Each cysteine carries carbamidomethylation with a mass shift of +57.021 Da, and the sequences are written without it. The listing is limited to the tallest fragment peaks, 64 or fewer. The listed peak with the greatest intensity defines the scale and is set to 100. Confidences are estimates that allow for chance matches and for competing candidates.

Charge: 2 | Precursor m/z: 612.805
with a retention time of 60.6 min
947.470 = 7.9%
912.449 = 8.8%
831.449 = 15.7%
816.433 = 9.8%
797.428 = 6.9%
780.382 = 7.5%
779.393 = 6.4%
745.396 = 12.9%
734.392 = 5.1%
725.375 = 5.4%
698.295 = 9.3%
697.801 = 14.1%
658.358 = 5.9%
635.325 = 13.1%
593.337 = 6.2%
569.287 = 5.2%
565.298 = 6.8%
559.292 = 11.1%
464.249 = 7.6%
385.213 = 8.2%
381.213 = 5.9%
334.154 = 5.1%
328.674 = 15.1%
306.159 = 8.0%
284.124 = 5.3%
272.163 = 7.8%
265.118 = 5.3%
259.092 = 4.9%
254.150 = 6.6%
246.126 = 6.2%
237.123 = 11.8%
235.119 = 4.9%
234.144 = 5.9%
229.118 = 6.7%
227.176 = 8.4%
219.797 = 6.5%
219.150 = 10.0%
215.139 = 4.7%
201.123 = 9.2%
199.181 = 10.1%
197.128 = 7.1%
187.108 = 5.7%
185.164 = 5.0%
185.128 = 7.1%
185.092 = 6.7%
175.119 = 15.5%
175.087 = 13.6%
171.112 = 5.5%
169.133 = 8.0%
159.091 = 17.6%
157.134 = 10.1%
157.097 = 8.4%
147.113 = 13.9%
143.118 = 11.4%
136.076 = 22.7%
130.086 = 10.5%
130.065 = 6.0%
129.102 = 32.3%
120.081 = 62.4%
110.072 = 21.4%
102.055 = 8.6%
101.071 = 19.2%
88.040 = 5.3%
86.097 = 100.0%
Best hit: SPQDGFGFTLR, probability 99%
Formula: C55H81N15O17; Monoisotopic mass: 1223.5935 Da; Backbone bonds with an ion: 6 of 10; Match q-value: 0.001; Precursor neutral mass: 1223.595 Da
Peak annotations:
86.097: imm L/I
120.081: imm F
101.071: imm Q
175.119: y1
912.449: y8
157.097: a2
797.428: y7
185.092: b2
593.337: y5
88.040: imm D
569.287: y10^2

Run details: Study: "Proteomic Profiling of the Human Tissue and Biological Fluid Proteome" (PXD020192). Taxon: Homo sapiens. Sample details: material: medulla oblongata; clinical group: normal. Digestion protease: trypsin. The instrument was Q Exactive HF, and the fragmentation method was HCD.